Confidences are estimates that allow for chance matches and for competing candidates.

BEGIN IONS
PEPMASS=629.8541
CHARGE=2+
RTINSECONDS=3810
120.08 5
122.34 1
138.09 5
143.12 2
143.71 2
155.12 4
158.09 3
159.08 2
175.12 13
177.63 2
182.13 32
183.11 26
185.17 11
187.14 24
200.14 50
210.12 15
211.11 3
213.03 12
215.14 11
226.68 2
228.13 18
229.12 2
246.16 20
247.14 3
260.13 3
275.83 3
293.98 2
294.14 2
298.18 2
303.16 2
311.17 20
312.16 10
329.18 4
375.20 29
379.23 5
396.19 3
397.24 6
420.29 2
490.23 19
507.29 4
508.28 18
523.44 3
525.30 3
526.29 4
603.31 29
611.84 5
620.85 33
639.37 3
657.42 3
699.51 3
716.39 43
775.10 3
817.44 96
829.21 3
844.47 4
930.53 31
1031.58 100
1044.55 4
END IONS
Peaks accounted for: y1 +R at 175.12 | y2 +A at 246.16 | y3 +E at 375.20 | y4 +D at 490.23 | y5 +L at 603.31 | y6 +L at 716.39 | y7 +T at 817.44 | y8 +I at 930.53 | y9 +T at 1031.58 | b2 +QV at 228.13 | b3 +T at 329.18 | y1-NH3 at 158.09 | b2-H2O at 210.12 | b2-NH3 at 211.11 | b3-H2O at 311.17 | b3-NH3 at 312.16 | b5-H2O at 525.30 | b5-NH3 at 526.29 | b6-NH3 at 639.37 | a2 at 200.14 | precursor-H2O^2 at 620.85 | internal-TI-CO at 187.14 | internal-TI at 215.14 | internal-LD at 229.12
Proposed peptide: QVTITLLDEAR
Conf.: near certain
Other possibilities: n/a
Modifications: none
Calculated monoisotopic mass: 1257.6929 Da
Error: +0.6 ppm
Bonds covered: 9 of 10
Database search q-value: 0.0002
From protein: Phage tail protein (THSYN_15335, A0A2K8U9F4)
Protein positions: 99-109
Neutral mass: 1257.694 Da
Residues the ladder does not order: Q1-V2

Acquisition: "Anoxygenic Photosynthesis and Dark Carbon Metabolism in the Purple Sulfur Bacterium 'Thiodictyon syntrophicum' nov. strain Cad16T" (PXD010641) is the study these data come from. Sampled organism(s): Candidatus Thiodictyon syntrophicum str. Cad16. Sample conditions: strain: Cad16T; genome: GCA_002813775.1; material: cells from in situ dialysis bag culture; medium: autotrophic Pfennig's medium II; setting: Lake Cadagno chemocline, in situ. The sample was digested using trypsin. Setup: Q Exactive, HCD.